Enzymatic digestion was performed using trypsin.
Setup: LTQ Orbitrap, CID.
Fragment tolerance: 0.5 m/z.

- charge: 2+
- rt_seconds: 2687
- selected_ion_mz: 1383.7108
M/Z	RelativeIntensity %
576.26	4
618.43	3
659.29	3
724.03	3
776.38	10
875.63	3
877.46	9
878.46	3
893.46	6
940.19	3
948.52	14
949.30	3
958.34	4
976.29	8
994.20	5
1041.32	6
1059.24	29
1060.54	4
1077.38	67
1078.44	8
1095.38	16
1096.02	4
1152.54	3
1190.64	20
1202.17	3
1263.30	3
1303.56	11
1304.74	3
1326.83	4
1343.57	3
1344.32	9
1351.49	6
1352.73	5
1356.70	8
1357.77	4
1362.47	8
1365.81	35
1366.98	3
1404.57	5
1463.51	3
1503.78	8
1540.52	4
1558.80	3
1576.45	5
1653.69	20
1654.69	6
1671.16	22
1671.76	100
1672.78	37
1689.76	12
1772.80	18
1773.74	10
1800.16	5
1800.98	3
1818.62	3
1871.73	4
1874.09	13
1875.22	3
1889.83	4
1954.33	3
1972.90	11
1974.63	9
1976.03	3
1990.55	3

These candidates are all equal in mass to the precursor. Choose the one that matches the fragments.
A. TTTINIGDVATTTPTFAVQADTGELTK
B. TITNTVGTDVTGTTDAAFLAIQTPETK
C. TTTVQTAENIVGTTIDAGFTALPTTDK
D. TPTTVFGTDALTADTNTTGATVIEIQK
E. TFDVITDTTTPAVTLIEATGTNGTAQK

E fits best. b and y ions that find a matching peak: 1 for A, 2 for B, 3 for C, 3 for D and 28 for E.

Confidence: very high, 99%
Identified fragments:
576.26  b5
618.43  y6
659.29  b6-18
776.38  y8
877.46  y9
878.46  y9 M+1
893.46  b8
948.52  y10
976.29  b9-18
994.20  b9
1059.24  y11-18
1077.38  y11
1078.44  y11 M+1
1095.38  b10
1096.02  y22(2+)
1152.54  y23(2+)
1190.64  y12
1202.17  y24(2+)
1263.30  b12
1303.56  y13
1304.74  y13 M+1
1362.47  b13
1404.57  y14
1463.51  b14
1503.78  y15
1558.80  b15-18
1653.69  y17-18
1671.76  y17
1672.78  y17 M+1
1689.76  b16
1772.80  y18
1773.74  y18 M+1
1818.62  b17
1871.73  b18-18
1874.09  y19
1875.22  y19 M+1
1889.83  b18
1972.90  b19-18
1974.63  y20